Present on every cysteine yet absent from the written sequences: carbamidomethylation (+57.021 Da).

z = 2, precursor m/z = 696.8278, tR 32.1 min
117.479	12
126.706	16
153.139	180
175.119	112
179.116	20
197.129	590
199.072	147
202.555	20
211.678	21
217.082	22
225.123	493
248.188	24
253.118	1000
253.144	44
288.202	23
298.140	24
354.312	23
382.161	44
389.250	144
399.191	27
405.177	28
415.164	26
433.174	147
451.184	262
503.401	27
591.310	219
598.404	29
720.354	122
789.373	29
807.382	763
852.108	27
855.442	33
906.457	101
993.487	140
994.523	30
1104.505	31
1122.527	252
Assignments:
- y1 +R, 175.12
- y2 +I, 288.20
- y3 +T, 389.25
- y5 +SD, 591.31
- y6 +E, 720.35
- y7 +S, 807.38
- y8 +V, 906.46
- y9 +S, 993.49
- y10 +E, 1122.53
- y7-H2O, 789.37
- y10-H2O, 1104.51
- b2-H2O, 253.12
- b3-H2O, 382.16
- ES-H2O internal, 199.07
- ES internal, 217.08
Proposed peptide: (+42.01)-LDESVSESDTIR (99%)
PTMs: acetylation on the N-terminus
Chemical formula: C56H93N15O26
Calculated monoisotopic mass: 1391.6416 Da
Intensity explained: 60%
Bonds covered: 9 of 11
Organism: Homo sapiens
Measured neutral mass: 1391.641 Da
Stretches of unproven order: L1-D2, S8-D9

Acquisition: organism=Homo sapiens. The protease here was trypsin. Fragmented by HCD.